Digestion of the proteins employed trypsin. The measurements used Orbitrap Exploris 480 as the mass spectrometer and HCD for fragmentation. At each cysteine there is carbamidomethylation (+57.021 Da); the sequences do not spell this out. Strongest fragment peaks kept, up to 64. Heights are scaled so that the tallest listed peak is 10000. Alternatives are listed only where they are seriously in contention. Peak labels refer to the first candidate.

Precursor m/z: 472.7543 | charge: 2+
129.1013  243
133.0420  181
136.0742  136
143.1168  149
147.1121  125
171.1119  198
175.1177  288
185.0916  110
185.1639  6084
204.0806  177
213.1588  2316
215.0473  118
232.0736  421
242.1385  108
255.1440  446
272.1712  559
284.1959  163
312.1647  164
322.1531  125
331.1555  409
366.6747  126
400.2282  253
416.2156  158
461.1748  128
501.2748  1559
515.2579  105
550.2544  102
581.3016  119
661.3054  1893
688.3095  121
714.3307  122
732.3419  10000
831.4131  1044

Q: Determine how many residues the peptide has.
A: Number of residues: 8.

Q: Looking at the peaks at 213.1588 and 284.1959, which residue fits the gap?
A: The interval measures 71.0371 and matches alanine (A), residue mass 71.0371.

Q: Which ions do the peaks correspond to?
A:
* 175.12 = y1
* 272.17 = y2
* 400.23 = y3
* 501.27 = y4
* 661.31 = y5
* 331.16 = y5^2+
* 732.34 = y6
* 366.67 = y6^2+
* 831.41 = y7
* 213.16 = b2
* 284.20 = b3
* 255.14 = y2-17
* 242.14 = y4-18^2+
* 322.15 = y5-18^2+
* 714.33 = y6-18
* 185.16 = a2
* 143.12 = int VA-28
* 171.11 = int VA
* 204.08 = int AC-28
* 232.07 = int AC
* 133.04 = immonium C(cam)

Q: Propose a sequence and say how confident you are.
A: LVACTQPR - firm

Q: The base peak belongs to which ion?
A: The identity of the m/z 732.3419 peak is y6: the last 6 residues (ACTQPR), charge 1+.

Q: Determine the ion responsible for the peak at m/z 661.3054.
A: What appears at m/z 661.3054 is y5, namely the last 5 residues (CTQPR), charge 1+.

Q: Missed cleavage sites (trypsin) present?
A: The peptide contains none.